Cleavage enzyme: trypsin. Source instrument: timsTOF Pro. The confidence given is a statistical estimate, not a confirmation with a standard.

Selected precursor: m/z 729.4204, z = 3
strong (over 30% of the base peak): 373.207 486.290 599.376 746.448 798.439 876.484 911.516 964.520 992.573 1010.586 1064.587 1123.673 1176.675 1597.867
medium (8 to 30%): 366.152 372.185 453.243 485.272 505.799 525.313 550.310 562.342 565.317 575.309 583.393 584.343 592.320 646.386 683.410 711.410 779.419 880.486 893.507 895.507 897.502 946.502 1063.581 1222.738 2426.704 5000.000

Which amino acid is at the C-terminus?
Lysine, K.

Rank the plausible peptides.
LSIGNVVDLVLVSMFLLPEK, probability 0.99

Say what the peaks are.
373.21 y3
486.29 y4
599.38 y5
746.45 y6
964.52 y8
1063.58 y9
1176.68 y10
485.27 b5
584.34 b6
683.41 b7
798.44 b8
911.52 b9
1010.59 b10
1123.67 b11
1222.74 b12
946.50 y8-H2O
893.51 b9-H2O
992.57 b10-H2O
372.19 int(SIGN)

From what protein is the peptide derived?
Symplekin (OXD698_LOCUS17800, A0A819AZL6, Adineta steineri), residues 398 to 417 (other genes whose proteins hold it: 7).

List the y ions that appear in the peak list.
y3, y4, y5, y6, y8, y9 and y10.